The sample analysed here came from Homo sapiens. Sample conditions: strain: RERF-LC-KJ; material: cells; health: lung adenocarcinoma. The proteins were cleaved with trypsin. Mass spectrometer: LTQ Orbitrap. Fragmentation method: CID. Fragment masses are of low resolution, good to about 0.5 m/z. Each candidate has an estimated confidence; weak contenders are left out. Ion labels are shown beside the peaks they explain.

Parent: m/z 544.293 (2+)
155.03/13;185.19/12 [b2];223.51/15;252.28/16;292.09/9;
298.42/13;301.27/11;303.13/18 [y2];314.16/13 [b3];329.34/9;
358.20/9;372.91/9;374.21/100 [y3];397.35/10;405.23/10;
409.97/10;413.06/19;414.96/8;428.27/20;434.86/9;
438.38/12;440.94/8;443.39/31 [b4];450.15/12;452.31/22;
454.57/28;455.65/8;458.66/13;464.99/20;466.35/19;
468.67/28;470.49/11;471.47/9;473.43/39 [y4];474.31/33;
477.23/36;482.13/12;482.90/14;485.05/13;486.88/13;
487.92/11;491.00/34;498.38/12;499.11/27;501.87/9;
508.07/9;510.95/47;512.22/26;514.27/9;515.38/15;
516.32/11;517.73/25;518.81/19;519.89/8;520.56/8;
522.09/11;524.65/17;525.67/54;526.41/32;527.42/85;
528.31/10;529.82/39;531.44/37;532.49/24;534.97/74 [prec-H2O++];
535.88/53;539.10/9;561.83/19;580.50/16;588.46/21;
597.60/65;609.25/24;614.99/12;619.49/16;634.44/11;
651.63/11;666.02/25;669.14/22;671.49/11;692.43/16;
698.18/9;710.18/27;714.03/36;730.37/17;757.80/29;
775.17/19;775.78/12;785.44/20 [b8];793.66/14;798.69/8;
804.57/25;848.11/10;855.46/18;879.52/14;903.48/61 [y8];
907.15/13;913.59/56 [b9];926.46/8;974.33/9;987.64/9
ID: IAEETAVAQR
Probability correct: 0.99
Runners-up: none found
Modified residues: none | Calculated mass: 1086.5669 Da | Protein: Golgin subfamily A member 1 (GOLGA1, Q92805) | Precursor neutral mass: 1086.571 Da